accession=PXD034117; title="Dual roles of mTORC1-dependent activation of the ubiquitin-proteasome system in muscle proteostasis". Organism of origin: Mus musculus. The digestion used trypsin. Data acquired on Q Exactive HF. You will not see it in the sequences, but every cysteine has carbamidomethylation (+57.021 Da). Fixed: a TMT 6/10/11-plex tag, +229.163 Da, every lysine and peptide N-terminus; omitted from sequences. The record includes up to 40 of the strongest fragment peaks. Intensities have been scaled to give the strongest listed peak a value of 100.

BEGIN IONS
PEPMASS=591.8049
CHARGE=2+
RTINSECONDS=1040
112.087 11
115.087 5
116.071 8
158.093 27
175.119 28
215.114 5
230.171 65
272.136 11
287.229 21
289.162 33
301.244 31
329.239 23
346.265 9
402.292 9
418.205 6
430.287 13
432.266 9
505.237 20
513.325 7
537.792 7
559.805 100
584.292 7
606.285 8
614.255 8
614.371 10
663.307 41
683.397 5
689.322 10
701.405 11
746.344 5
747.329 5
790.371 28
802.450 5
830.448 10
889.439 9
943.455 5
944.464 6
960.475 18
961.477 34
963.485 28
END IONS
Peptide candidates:
1. VTM(ox)TSEGGR (confident)
Modified residues: oxidation on M3
Chemical formula: C44[13C]4H84N13[15N]O18S
Error: +3.3 ppm
Intensity explained: 67%
From protein: Basement membrane-specific heparan sulfate proteoglycan core protein (Hspg2, Q05793)
Taxon: Mus musculus
Neutral mass: 1181.595 Da
Order not fixed by the main ion series: none
Assigned peaks: 559.805 [prec-CH4SO^2] | 230.171 [cleaved tag] | 289.162 [y3] | 301.244 [a1] | 175.119 [y1] | 790.371 [y8-CH4SO] | 158.093 [y1-NH3] | 329.239 [b1] | 505.237 [y5] | 430.287 [b2] | 701.405 [b5-CH4SO] | 272.136 [y3-NH3] | 112.087 [immonium R-NH3] | 830.448 [b6-CH4SO] | 614.371 [b4-CH4SO] | 689.322 [y7-CH4SO] | 402.292 [a2] | 606.285 [y6] | 513.325 [b3-CH4SO] | 418.205 [y4] | 215.114 [y2-NH3]